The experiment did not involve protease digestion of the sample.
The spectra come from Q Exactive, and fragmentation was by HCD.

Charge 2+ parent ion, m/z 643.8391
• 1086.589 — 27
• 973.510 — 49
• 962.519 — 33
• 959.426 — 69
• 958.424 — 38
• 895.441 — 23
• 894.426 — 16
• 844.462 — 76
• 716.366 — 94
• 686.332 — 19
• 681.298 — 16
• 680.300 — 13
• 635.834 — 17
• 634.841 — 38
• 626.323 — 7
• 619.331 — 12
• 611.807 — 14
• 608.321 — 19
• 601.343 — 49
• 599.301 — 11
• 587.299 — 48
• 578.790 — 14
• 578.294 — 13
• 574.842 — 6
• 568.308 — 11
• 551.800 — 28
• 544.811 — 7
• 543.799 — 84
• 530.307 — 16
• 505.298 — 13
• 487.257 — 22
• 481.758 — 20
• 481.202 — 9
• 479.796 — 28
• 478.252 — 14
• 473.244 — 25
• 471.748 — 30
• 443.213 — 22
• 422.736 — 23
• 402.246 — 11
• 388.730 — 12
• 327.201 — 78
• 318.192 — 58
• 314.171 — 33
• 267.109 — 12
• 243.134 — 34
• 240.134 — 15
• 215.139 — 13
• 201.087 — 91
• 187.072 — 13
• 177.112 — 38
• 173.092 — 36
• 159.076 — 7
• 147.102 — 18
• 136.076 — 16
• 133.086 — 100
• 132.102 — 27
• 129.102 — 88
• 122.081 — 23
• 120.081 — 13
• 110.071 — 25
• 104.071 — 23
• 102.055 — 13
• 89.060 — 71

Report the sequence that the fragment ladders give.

Precursor m/z 643.8391, charge 2+, neutral mass 1285.664 Da.

y ladder, starting at 19.018 for water plus a proton, read from the C-terminus:
y1 132.102: +113.084 = L/I
y3 402.246: +270.144 = a gap, perhaps N + R
y4 530.307: +128.061 = Q
y5 601.343: +71.036 = A
y6 716.366: +115.023 = D
y7 844.462: +128.096 = K
y8 973.510: +129.048 = E
y9 1086.589: +113.079 = L/I
Last y -> MH+ (whole peptide): 200.08 = a gap, perhaps A + E, or C + P

b ladder, starting at 1.007 for a proton, read from the N-terminus:
b2 201.087: +200.080 = a gap, perhaps A + E, or C + P
b3 314.171: +113.084 = L/I
b4 443.213: +129.042 = E
b6 686.332: +243.119 = a gap, perhaps D + K, or G + W, or R + S

That gives <gap 200.080>LEKDAQ<gap 270.144>L; these steps do not settle the rest. L is written for L/I.

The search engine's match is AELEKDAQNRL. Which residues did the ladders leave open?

200.080 = AE (calculated 200.080)
270.144 = NR (calculated 270.144)
Calculated mass 1285.663 Da; observed 1285.664 Da.

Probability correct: 99%
Fragment assignments: 102.06 (imm(E)) | 132.10 (y1) | 173.09 (a2) | 201.09 (b2) | 314.17 (b3) | 402.25 (y3) | 422.74 (y7^2+) | 443.21 (b4) | 478.25 (y8-H2O^2+) | 487.26 (y8^2+) | 530.31 (y4) | 543.80 (y9^2+) | 578.29 (b10^2+) | 601.34 (y5) | 608.32 (y10^2+) | 686.33 (b6) | 716.37 (y6) | 844.46 (y7) | 973.51 (y8) | 1086.59 (y9)